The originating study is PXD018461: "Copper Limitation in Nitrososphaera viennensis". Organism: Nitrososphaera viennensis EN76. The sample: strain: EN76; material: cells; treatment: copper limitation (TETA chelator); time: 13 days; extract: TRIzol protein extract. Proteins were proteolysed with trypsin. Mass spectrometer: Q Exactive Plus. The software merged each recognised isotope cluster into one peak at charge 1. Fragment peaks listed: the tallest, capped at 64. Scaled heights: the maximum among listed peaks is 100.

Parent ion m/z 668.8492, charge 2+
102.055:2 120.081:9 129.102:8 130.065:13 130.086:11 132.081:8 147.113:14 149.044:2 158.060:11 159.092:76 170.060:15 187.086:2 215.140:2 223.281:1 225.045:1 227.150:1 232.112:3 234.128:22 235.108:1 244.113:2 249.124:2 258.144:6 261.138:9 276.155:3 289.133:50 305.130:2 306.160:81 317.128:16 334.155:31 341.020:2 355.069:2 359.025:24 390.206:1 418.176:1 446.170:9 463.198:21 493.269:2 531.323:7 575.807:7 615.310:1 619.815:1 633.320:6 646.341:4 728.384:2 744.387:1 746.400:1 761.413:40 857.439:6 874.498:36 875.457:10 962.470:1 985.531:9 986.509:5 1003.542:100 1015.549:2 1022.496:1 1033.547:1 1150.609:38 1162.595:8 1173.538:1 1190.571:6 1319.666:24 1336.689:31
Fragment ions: 147.113 [y1], 276.155 [y2], 531.323 [y4], 761.413 [y6], 874.498 [y7], 1003.542 [y8], 1150.609 [y9], 575.807 [y9 2+], 334.155 [b2], 463.198 [b3], 962.470 [b7], 1190.571 [b9], 129.102 [y1-H2O], 130.086 [y1-NH3], 258.144 [y2-H2O], 744.387 [y6-NH3], 985.531 [y8-H2O], 986.509 [y8-NH3], 493.269 [y8-H2O 2+], 306.160 [a2], 1336.689 [precursor], 215.140 [int IT], 102.055 [E immonium], 120.081 [F immonium], 159.092 [W immonium]
ID: WFEITERVEK [very strong]
Mass error: +1.2 ppm | Share of listed intensity explained: 67% | Protein: Citrate synthase (gltA, A0A060HJQ2) | Protein positions: 287-296 | Protein's organism: Nitrososphaera viennensis | Precursor neutral mass: 1335.684 Da | Residues whose order the peaks leave open: T5-E6